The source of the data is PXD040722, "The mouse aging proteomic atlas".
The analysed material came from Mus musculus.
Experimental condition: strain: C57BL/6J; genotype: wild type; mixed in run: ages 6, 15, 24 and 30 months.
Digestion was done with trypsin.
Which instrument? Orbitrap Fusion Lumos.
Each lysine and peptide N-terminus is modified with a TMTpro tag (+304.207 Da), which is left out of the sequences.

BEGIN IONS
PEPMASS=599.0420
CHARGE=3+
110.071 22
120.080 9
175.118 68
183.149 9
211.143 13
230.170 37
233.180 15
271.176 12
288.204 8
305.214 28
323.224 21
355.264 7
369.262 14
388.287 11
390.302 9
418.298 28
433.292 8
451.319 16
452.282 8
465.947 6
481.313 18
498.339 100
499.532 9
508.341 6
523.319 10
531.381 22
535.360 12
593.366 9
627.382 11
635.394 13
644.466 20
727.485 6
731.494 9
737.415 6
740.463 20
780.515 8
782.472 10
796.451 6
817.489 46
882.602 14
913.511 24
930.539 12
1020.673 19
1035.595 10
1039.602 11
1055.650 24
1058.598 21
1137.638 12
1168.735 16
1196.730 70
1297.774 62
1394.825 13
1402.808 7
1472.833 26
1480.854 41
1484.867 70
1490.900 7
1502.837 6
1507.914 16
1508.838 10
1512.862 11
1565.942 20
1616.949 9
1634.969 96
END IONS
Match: KQW[+3.9949]LEPLLR
Confidence in the match: good, 90%
Modified residues: oxidation to kynurenine on W3
Share of listed intensity explained: 37%
Bond coverage: 8 of 8
Protein: Acyl-CoA dehydrogenase family member 11 (Acad11, Q80XL6)
Taxon: Mus musculus
Peak labels:
| m/z | ion |
|---|---|
| 175.118 | y1 |
| 271.176 | y2-17 |
| 288.204 | y2 |
| 305.214 | cleaved tag |
| 369.262 | b1(2+) |
| 433.292 | b2(2+) |
| 481.313 | y4-17 |
| 498.339 | y4 |
| 593.366 | precursor-17(3+) |
| 627.382 | y5 |
| 740.463 | y6 |
| 913.511 | y7-17 |
| 930.539 | y7 |
| 1055.650 | b3 |
| 1058.598 | y8 |
| 1168.735 | b4 |
| 1297.774 | b5 |
| 1394.825 | b6 |
| 1507.914 | b7 |